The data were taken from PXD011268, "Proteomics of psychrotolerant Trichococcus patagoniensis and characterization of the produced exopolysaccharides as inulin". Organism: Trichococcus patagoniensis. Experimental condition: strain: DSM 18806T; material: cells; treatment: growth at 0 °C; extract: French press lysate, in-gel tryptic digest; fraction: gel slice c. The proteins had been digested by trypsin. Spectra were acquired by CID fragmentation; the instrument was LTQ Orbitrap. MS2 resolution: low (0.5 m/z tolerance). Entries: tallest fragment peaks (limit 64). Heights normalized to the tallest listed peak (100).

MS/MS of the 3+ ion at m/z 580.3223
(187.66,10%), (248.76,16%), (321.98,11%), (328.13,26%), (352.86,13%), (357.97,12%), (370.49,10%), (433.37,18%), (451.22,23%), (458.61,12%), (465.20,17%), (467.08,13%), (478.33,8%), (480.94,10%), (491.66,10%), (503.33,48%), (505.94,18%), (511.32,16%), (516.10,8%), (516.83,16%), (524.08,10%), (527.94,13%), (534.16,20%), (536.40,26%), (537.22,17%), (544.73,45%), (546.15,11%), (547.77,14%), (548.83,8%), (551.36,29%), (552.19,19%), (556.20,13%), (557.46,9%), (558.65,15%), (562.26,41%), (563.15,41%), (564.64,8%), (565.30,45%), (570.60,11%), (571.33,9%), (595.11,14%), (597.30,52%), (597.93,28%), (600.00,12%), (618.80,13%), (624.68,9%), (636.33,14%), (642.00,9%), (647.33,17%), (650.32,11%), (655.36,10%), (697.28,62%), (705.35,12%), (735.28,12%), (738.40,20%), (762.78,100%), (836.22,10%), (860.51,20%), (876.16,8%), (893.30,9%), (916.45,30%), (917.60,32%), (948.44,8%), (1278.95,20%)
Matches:
1. LTMTVPIHLVGSEDVK (90%)
Monoisotopic mass: 1737.9335 Da
Mass error: +6.6 ppm
Explained intensity: 24%
Protein: Large ribosomal subunit protein bL25 (rplY, A0A2T5IE17)
Location: 99-114
Taxon: Trichococcus patagoniensis
Observed mass: 1737.945 Da
Residues whose order the peaks leave open: L1-T2, P6-H8, L9-K16
Fragment annotation: y_11^2 = 597.30; y_12^2 = 647.33; y_13^2 = 697.28; y_14^2 = 762.78; b_5 = 546.15; b_8 = 893.30; b_3-18 = 328.13; b_7-18 or b_14-18^2 = 738.40